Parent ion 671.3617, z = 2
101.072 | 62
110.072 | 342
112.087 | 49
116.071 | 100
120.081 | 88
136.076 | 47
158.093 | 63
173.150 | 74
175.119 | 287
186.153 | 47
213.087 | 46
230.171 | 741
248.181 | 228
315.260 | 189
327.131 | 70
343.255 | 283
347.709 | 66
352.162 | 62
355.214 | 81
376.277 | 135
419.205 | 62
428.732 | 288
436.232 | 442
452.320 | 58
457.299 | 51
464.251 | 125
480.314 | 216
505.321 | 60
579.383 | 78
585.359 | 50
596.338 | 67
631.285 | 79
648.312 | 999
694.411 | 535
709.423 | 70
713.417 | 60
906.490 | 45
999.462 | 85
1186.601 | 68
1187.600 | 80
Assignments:
imm H: 110.072
imm R-NH3: 112.087
imm F: 120.081
y1-NH3: 158.093
y1: 175.119
int(DP): 213.087
cleaved tag: 230.171
a1: 315.260
int(PDN): 327.131
b1: 343.255
b4 2+: 347.709
int(HVD): 352.162
y3-NH3: 419.205
y3: 436.232
a2: 452.320
b2: 480.314
b3: 579.383
y5-NH3: 631.285
y5: 648.312
b4: 694.411
b6: 906.490
y8: 999.462
Call: [TMT6plex]-LHVDPDNFR (prob. 99%)
Modifications: a TMT 6/10/11-plex tag on the N-terminus
Cleavages seen: 6 of 8
Taxon: Oreochromis niloticus
Order not fixed by the main ion series: P5-D6, N7-F8

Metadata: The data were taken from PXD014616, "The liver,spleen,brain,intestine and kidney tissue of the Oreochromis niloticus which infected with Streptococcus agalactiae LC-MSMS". The sample material stems from Oreochromis niloticus niloticus. Recorded for this sample: fraction: 5. Protease: trypsin. The peptide ions were fragmented by HCD; the mass spectrometer was Q Exactive.